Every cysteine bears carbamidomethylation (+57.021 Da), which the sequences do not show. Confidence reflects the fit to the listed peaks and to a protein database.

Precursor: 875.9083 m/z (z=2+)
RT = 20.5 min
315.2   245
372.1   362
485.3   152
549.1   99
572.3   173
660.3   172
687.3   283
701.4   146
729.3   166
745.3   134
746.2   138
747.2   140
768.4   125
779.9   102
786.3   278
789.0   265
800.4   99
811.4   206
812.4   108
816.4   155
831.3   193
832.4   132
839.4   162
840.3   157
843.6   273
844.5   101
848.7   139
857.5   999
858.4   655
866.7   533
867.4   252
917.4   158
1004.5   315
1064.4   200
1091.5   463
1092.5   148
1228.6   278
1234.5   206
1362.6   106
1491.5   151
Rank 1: SSSSSSHSSTEGLQELK (prob. 0.99)
Precursor mass error: +0.2 ppm
Fragment matches: y3-NH3 (372.1); b7 (660.3); y6 (687.3); y14 2+ (745.3); b8 (747.2); y15-H2O 2+ (779.9); y15 2+ (789.0); y7 (816.4); precursor-H2O 2+ (866.7); y8 (917.4); y9 (1004.5); b11 (1064.4); y10 (1091.5); y10 isotope (1092.5); y11 (1228.6); b13 (1234.5); b14 (1362.6); b15 (1491.5)

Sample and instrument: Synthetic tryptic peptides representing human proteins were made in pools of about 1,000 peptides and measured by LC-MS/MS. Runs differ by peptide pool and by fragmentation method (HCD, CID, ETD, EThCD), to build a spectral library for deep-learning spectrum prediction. Experimental condition: run type: standard; material: synthetic tryptic peptide pool. Instrument = Orbitrap Fusion ETD; fragmentation = CID. Fragment tolerance: 0.5 m/z. These are synthetic peptides, not a digest.